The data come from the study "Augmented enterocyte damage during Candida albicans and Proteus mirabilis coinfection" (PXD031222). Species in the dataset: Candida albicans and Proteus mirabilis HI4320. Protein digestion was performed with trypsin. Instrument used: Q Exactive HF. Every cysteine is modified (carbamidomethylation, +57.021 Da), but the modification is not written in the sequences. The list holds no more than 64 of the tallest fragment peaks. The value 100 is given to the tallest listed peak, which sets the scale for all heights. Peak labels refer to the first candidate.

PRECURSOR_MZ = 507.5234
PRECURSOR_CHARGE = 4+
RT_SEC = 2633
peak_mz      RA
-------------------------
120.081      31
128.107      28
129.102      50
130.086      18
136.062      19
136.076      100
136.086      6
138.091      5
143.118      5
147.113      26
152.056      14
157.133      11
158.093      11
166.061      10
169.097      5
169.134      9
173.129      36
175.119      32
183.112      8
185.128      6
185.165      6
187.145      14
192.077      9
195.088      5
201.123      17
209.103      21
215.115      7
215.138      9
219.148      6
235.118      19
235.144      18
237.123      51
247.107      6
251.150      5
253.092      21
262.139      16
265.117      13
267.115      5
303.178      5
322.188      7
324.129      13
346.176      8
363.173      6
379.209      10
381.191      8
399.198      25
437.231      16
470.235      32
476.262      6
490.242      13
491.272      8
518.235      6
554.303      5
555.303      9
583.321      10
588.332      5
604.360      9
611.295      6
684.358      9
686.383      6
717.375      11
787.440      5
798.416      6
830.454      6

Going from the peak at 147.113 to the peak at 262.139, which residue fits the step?
They sit 115.026 apart, and that matches aspartate (D) (residue mass 115.027).

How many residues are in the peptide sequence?
18 amino acid residues.

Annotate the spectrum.
147.113: y1 +K; 262.139: y2 +D; 399.198: y3 +H; 470.235: y4 +A; 583.321: y5 +I; 684.358: y6 +T; 798.416: y7 +N; 555.303: y15+++; 201.123: b2 +VT; 129.102: y1-H2O; 130.086: y1-NH3; 381.191: y3-H2O; 183.112: b2-H2O; 346.176: b3-H2O; 173.129: a2; 322.188: internal IAH; 324.129: internal AHD; 379.209: internal HGAL; 476.262: internal PHGAL; 136.076: imm. Y

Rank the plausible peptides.
VTYVKPHGALYNTIAHDK
Match probability: 0.99

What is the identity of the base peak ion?
The signal at m/z 136.076 is annotated imm. Y: the immonium ion of tyrosine.

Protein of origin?
5-oxoprolinase subunit A (pxpA, B4EWE9, Proteus mirabilis), residues 107 to 124.

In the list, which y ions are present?
y1, y2, y3, y4, y5, y6, y7 and y15.

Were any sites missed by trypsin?
It has none.